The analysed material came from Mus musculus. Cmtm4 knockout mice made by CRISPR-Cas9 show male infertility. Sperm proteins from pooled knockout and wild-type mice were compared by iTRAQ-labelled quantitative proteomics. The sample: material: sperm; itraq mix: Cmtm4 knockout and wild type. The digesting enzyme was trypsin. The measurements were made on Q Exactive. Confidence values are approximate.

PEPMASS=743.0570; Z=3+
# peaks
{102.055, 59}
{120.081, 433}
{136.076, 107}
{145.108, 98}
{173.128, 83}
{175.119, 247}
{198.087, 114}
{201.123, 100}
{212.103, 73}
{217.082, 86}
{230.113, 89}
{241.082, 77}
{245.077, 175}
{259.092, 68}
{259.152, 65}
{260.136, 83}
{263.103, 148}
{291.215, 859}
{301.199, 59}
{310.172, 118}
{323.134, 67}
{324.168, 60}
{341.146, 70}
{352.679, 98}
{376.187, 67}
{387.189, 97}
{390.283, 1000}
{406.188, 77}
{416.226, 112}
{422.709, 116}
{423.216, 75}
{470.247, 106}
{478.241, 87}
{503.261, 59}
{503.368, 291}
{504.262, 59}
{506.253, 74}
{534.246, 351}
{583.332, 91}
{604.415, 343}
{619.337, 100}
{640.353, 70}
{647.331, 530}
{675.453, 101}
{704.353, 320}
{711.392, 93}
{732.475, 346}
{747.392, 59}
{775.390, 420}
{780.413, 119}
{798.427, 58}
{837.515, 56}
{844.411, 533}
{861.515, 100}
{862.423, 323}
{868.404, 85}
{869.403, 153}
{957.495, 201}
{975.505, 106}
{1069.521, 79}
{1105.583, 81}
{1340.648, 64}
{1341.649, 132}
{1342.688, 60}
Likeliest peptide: [iTRAQ4plex]-NM[Oxidation]QIGASLFDEEGATIVK[iTRAQ4plex]
Estimated confidence: almost certain, 99%
Chemical formula: C91[13C]6H159N23[15N]2O32S
Monoisotopic mass: 2226.1446 Da
Mass error: +2.1 ppm
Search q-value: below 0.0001
Residues whose order the peaks leave open: D10-E11
Annotation:
102.055 immonium E
120.081 immonium F
145.108 cleaved tag
173.128 internal SL-CO
201.123 internal SL
212.103 internal GAT-H2O
217.082 internal DE-CO
230.113 internal GAT
241.082 internal EE-H2O
245.077 internal DE
259.092 internal EE
259.152 b(1)
263.103 internal FD
291.215 y(1)
376.187 internal LFD
390.283 y(2)
406.188 b(2)
470.247 b(3)-CH4SO
503.368 y(3)
506.253 a(3)
534.246 b(3)
583.332 b(4)-CH4SO
604.415 y(4)
619.337 a(4)
640.353 b(5)-CH4SO
647.331 b(4)
675.453 y(5)
704.353 b(5)
711.392 b(6)-CH4SO
732.475 y(6)
747.392 a(6)
775.390 b(6)
798.427 b(7)-CH4SO
844.411 b(7)-H2O
861.515 y(7)
862.423 b(7)
957.495 b(8)-H2O
975.505 b(8)
1105.583 y(9)